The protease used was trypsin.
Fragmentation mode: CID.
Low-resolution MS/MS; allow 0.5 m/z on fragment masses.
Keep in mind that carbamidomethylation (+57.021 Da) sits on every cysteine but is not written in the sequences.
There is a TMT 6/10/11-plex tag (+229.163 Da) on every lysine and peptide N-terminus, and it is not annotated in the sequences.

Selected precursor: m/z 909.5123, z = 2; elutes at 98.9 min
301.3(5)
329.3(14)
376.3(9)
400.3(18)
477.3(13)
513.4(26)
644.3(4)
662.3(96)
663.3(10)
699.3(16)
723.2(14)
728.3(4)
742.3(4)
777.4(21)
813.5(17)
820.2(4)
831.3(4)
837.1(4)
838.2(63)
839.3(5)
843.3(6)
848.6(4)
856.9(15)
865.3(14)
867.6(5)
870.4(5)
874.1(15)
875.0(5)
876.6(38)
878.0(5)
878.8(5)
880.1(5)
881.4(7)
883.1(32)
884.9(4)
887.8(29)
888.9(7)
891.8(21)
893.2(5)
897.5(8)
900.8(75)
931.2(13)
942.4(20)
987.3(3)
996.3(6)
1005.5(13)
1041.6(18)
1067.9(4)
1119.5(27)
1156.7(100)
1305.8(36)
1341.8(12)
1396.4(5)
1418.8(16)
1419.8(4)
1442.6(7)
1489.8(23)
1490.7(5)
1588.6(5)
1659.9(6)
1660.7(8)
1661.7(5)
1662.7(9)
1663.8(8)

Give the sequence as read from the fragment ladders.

The precursor at m/z 909.5123, charge 2+, has a neutral mass of 1817.010 Da.

y ladder (C-terminus first), start = water + proton (19.018):
y1 376.3: +357.3 = K(+229.16)
y2 477.3: +101.0 = T
y4 662.3: +185.0 = possibly A + N, or G + Q (order not shown)
y5 777.4: +115.1 = D
y6 876.6: +99.2 = V
y7 1005.5: +128.9 = E
y8 1119.5: +114.0 = N
y9 1305.8: +186.3 = W
y10 1418.8: +113.0 = L/I
y11 1489.8: +71.0 = A
Remaining mass between the last y ion and MH+: 328.2 = V with the terminal +229.16

Reading from the N-terminal end, the b series starts at a proton (1.007):
b1 329.3: +328.3 = V with the terminal +229.16
b2 400.3: +71.0 = A
b3 513.4: +113.1 = L/I
b4 699.3: +185.9 = W
b5 813.5: +114.2 = N
b6 942.4: +128.9 = E
b7 1041.6: +99.2 = V
b8 1156.7: +115.1 = D
b10 1341.8: +185.1 = possibly A + N, or G + Q (order not shown)
b11 1442.6: +100.8 = T
Taking water and the last b ion from MH+ leaves 357.4 = K(+229.16)

Partial sequence: VALWNEVD<gap 185.1>TK. L = Leu or Ile.

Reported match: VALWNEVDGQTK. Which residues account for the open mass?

185.1 Da is GQ, whose residues add up to 185.080.
Its calculated mass is 1817.009 Da, and the precursor gives 1817.010.

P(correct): 99%
Explained peaks: 301.3 = a1, 329.3 = b1, 376.3 = y1, 400.3 = b2, 477.3 = y2, 513.4 = b3, 662.3 = y4, 663.3 = y4 iso1, 699.3 = b4, 777.4 = y5, 813.5 = b5, 876.6 = y6, 900.8 = p-18^2, 942.4 = b6, 1005.5 = y7, 1041.6 = b7, 1119.5 = y8, 1156.7 = b8, 1305.8 = y9, 1341.8 = b10, 1418.8 = y10, 1419.8 = y10 iso1, 1442.6 = b11, 1489.8 = y11, 1490.7 = y11 iso1